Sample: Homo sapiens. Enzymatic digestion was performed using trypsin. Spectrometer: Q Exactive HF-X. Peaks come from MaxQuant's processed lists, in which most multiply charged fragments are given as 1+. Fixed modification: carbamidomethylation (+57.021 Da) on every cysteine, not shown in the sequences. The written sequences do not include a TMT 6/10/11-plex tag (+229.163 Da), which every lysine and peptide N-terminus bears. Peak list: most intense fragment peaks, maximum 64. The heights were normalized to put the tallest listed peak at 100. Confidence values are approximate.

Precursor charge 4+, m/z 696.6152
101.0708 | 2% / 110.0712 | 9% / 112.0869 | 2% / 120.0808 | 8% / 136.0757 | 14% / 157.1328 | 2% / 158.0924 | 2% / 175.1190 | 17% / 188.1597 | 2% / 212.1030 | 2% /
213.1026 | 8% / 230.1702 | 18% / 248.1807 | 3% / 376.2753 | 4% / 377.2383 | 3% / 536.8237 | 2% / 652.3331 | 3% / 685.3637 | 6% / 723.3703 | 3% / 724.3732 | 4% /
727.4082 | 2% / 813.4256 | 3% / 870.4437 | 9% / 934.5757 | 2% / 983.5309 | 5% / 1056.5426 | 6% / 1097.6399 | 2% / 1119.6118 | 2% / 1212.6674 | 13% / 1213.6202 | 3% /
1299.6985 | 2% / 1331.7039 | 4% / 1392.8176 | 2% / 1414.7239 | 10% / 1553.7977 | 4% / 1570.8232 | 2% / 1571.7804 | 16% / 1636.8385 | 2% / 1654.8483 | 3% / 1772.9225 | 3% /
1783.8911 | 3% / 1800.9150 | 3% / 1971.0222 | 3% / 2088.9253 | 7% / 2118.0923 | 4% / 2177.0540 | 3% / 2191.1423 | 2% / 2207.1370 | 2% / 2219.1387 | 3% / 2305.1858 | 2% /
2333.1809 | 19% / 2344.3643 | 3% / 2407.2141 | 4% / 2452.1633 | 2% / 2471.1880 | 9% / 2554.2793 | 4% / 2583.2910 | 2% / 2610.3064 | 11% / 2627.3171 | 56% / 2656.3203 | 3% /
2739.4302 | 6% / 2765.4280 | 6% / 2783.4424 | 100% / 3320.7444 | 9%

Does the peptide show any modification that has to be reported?
No modifications to list.

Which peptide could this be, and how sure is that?
FAEKYDSDRTELGFTNYIR (firm, 99%)

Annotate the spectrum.
immonium R-NH3 = 112.0869, immonium F = 120.0808, immonium Y = 136.0757, y1-NH3 = 158.0924, y1 = 175.1190, cleaved tag = 230.1702, b1 = 377.2383, y11²⁺ = 685.3637, y6 = 813.4256, y7 = 870.4437, b4 = 934.5757, y8 = 983.5309, b5 = 1097.6399, b6 = 1212.6674, y10 = 1213.6202, b7 = 1299.6985, b8 = 1414.7239, b9-NH3 = 1553.7977, b9 = 1570.8232, y13 = 1571.7804, b10-NH3 = 1654.8483, a11 = 1772.9225, b11-NH3 = 1783.8911, b11 = 1800.9150, b13 = 1971.0222, b14 = 2118.0923, a15 = 2191.1423, y16 = 2207.1370, b15 = 2219.1387, a16 = 2305.1858, b16 = 2333.1809, y18 = 2407.2141, precursor = 2783.4424

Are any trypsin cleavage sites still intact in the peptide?
After K4 and R9; 2 in total.